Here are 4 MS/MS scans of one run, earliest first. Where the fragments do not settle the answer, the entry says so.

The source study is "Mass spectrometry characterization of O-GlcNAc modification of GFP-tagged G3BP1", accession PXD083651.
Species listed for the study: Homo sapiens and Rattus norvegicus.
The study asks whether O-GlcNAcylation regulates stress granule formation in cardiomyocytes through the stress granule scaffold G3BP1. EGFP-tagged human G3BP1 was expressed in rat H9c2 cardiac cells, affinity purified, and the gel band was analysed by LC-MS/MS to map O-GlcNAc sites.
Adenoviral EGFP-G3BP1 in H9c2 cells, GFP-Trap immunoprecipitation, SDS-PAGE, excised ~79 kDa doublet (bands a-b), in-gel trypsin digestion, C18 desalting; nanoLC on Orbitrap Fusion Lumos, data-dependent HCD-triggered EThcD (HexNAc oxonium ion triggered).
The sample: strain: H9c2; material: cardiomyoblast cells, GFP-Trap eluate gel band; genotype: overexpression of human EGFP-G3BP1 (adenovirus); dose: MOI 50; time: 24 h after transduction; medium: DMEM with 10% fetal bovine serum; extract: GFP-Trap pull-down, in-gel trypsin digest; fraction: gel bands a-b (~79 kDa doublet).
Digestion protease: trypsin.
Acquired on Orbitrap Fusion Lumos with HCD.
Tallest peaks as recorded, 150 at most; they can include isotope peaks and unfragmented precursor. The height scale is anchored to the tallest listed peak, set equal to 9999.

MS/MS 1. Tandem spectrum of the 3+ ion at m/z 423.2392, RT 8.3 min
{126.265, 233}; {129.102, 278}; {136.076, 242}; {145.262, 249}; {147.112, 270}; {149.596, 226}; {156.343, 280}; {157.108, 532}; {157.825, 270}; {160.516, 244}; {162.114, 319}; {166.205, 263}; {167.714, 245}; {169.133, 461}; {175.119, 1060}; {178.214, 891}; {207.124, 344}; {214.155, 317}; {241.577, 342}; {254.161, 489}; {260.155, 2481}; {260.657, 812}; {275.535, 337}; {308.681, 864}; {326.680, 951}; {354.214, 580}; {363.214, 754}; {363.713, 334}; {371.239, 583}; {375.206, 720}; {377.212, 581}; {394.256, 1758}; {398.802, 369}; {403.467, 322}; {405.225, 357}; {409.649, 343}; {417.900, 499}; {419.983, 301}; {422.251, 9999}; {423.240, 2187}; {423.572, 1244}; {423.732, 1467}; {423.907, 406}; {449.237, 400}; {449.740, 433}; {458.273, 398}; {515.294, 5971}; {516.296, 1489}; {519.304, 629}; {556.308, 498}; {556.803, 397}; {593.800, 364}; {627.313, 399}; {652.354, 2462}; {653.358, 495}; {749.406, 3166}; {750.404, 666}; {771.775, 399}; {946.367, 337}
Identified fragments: 175.12 y1 +R; 371.24 y3 +PV; 458.27 y4 +S; 515.29 y5 +G; 652.35 y6 +H; 326.68 y6²⁺; 749.41 y7 +P; 375.21 y7²⁺; 556.31 y11²⁺; 254.16 b2 +RP; 519.30 b5 +PAP; 260.16 b5²⁺; 308.68 b6²⁺ +P; 377.21 b7²⁺ +H; 449.24 b9²⁺ +GS; 157.11 y1-H2O; 354.21 y3-NH3; 405.23 b4-NH3; 423.24 precursor³⁺; 260.66 b5²⁺ 13C; 423.57 precursor³⁺ 13C; 423.91 precursor³⁺ 13C2; 449.74 b9²⁺ 13C; 516.30 y5 13C; 653.36 y6 13C; 750.40 y7 13C
Peptide: RPPAPPHGSPVR, confident, 99%
PTMs: none; Theoretical neutral mass: 1266.6945 Da; Backbone bonds with an ion: 8 of 11; Stretches of unproven order: P3-P5, P10-V11

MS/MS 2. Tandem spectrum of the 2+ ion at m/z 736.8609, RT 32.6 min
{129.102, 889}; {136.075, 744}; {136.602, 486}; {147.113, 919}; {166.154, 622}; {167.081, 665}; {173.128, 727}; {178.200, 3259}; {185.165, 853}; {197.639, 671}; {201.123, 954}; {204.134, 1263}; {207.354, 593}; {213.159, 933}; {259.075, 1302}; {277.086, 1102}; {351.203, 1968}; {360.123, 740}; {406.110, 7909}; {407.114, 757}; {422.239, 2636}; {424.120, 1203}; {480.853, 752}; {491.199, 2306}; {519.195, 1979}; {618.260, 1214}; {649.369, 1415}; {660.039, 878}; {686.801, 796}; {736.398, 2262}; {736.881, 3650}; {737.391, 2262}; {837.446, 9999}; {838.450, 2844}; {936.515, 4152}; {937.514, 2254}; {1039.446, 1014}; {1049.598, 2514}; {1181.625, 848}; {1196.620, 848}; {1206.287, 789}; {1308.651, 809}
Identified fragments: 147.11 y1 +K; 204.13 y2 +G; 351.20 y3 +F; 422.24 y4 +A; 649.37 y7 +GAV; 837.45 y9 +TS; 936.52 y10 +V; 1049.60 y11 +L; 277.09 b2 +EM(+15.99); 424.12 b3 +M(+15.99); 129.10 y1-H2O; 259.08 b2-H2O; 360.12 b3-CH4SO; 406.11 b3-H2O; 519.20 b4-H2O; 618.26 b5-H2O; 173.13 internal VT-CO; 185.17 internal LV-CO; 201.12 internal VT; 213.16 internal LV; 407.11 b3-H2O 13C; 838.45 y9 13C; 937.51 y10 13C
Peptide: EM(+15.99)M(+15.99)LVTSGAVAFGK, confident, 99%
PTMs: oxidation on M2 and oxidation on M3; Theoretical neutral mass: 1471.7051 Da; Backbone bonds with an ion: 9 of 13; Stretches of unproven order: E1-M2, T6-S7, G8-V10

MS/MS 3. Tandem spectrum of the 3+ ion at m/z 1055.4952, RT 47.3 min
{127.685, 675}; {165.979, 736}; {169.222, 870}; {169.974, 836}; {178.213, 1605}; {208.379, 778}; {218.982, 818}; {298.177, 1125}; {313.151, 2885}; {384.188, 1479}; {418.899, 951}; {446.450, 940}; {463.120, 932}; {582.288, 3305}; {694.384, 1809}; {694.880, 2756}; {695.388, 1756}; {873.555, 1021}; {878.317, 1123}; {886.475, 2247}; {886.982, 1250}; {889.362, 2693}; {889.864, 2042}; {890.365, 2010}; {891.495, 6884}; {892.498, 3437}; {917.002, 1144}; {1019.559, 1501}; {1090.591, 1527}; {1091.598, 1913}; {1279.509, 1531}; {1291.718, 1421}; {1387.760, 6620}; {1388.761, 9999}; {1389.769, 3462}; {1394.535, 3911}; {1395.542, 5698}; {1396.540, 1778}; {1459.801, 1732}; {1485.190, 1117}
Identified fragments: 582.29 y5; 891.50 y8 +PLV; 1019.56 y9 +Q; 1090.59 y10 +A; 1387.76 y13 +PSL; 694.38 y13²⁺; 878.32 b8; 1279.51 b12; 1394.54 b13 +D; 298.18 internal PSL; 313.15 internal PSQ; 384.19 internal PSQA; 694.88 y13²⁺ 13C; 695.39 y13²⁺ 13C2; 892.50 y8 13C; 1091.60 y10 13C; 1388.76 y13 13C; 1389.77 y13 13C2; 1395.54 b13 13C; 1396.54 b13 13C2
Peptide: TPSSM(+15.99)ENDSSNLDPSQAPSLAQPLVFSNSK, probable, 90%
PTMs: oxidation on M5; Theoretical neutral mass: 3163.4616 Da; Backbone bonds with an ion: 8 of 29; Stretches of unproven order: T1-D8, S9-L12, P14-A17, P18-L20, P23-V25, F26-K30

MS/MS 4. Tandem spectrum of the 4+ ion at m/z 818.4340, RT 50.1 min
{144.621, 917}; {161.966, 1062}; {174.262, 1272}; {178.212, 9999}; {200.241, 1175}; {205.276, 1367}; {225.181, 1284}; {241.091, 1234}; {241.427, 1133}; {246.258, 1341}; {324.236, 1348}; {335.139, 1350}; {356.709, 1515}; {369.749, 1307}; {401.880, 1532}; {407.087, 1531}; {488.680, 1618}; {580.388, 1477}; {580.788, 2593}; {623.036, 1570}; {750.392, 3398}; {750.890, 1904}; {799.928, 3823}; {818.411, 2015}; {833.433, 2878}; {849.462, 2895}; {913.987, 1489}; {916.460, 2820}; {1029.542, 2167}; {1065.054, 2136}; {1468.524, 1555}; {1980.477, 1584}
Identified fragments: 916.46 y8; 1029.54 y9 +L; 750.39 b14²⁺; 799.93 b15²⁺ +V; 849.46 b16²⁺ +V; 1065.05 b20²⁺; 750.89 b14²⁺ 13C
Peptide: IRHVDAHATLNDGVVVQVM(+15.99)GLLSNNNQALR, possible, 60%; else something else, possible, 40%